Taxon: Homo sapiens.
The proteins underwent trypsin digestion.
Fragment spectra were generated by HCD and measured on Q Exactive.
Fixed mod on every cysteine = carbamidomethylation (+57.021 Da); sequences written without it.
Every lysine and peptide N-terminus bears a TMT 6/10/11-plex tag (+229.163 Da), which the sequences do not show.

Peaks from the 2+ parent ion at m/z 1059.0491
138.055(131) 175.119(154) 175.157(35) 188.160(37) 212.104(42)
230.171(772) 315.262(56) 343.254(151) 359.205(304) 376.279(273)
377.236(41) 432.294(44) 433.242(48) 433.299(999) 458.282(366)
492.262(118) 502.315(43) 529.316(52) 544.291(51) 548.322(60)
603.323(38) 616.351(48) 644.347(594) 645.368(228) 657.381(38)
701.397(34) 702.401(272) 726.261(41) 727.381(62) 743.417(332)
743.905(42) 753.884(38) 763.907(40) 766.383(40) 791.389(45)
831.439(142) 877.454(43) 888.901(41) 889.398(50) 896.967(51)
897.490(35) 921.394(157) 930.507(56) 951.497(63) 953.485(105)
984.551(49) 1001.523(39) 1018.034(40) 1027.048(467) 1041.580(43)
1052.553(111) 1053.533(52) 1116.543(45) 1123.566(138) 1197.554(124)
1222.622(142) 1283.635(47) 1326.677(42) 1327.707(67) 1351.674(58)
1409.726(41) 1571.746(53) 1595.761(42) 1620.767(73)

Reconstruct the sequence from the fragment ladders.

At charge 2+, a precursor m/z of 1059.0491 gives a neutral mass of 2116.084 Da.

y series from the C-terminal end, starting value H2O + H+ (19.018):
y1 376.279: +357.261 = K(+229.16)
y2 433.299: +57.020 = G
y3 548.322: +115.023 = perhaps D
y4 645.368: +97.046 = P
y5 702.401: +57.033 = G
y6 831.439: +129.038 = E
y7 930.507: +99.068 = V
From the final y ion to the full peptide (MH+): 1186.58 = a stretch of undetermined residues

Reading from the N-terminal end, the b series starts at a proton (1.007):
b1 343.254: +342.247 = L/I with the terminal +229.16
b2 458.282: +115.028 = D
b3 529.316: +71.034 = A
b4 644.347: +115.031 = D
b5 791.389: +147.042 = M(+15.99)
b? 1116.543: +325.154 = a stretch of undetermined residues

Between the cleavages of b 1116.543 and y 930.507, by the precursor mass: 71.05 = A

That gives LDADM[Oxidation]{325.154}AVEGP{115.023}GK; these steps do not settle the rest. Mass does not tell L from I, so L stands for either.

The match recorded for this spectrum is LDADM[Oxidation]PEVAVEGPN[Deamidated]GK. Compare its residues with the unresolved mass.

Gap 325.154 -> PEV (325.164)
Gap 115.023 -> N[Deamidated] (115.027)
The whole peptide comes to 2116.076 Da, against 2116.084 measured.

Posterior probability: 0.98
What each peak is: {"376.279": "y1", "433.299": "y2", "548.322": "y3", "645.368": "y4", "702.401": "y5", "831.439": "y6", "930.507": "y7", "343.254": "b1", "458.282": "b2", "529.316": "b3", "644.347": "b4", "791.389": "b5", "1116.543": "b8", "492.262": "y8-H2O^2", "1571.746": "y13-NH3", "727.381": "b5-CH4SO", "1052.553": "b8-CH4SO", "315.262": "a1", "616.351": "a4", "1027.048": "precursor-CH4SO^2", "230.171": "whole tag"}